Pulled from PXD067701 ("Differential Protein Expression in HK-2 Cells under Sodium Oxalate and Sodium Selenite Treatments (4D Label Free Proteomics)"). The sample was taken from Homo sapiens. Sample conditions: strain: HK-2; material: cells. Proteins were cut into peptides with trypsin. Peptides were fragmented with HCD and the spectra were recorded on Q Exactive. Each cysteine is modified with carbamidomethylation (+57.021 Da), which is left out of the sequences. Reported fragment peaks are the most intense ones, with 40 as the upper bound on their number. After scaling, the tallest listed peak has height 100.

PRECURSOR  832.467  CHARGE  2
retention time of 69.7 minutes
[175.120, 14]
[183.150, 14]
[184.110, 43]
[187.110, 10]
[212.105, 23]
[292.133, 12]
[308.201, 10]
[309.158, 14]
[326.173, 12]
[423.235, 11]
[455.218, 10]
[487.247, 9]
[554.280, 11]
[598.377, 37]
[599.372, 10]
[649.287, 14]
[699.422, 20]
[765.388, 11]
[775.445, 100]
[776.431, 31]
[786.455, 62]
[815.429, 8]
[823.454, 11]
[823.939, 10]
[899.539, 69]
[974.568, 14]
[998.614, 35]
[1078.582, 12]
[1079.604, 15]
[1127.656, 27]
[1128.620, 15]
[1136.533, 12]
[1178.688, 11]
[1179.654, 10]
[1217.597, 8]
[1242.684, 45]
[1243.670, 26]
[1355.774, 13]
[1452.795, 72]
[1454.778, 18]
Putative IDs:
* NPPIDEVISTPGVVAR, 0.99
Mods: none
Formula: C73H122N20O24
Monoisotopic mass: 1662.8941 Da
Intensity explained: 65%
Bonds covered: 11 of 15
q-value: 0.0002
Protein: Importin subunit alpha-5 (KPNA1, P52294)
Species: Homo sapiens
Measured neutral mass: 1662.919 Da
Peptide ends: one end was not made by the enzyme
Residues whose order the peaks leave open: P11-A15
Explained peaks: 175.12 [y_1], 184.11 [a_2], 212.11 [b_2], 292.13 [b_3-NH3], 308.20 [int(PPI)], 309.16 [b_3], 326.17 [int(PID)], 455.22 [int(PIDE)], 598.38 [y_6], 649.29 [b_6-NH3], 699.42 [y_7], 765.39 [b_7], 775.45 [y_15^2+], 786.46 [y_8], 823.45 [parent-H2O^2+], 823.94 [parent-NH3^2+], 899.54 [y_9], 998.61 [y_10], 1127.66 [y_11], 1242.68 [y_12], 1355.77 [y_13]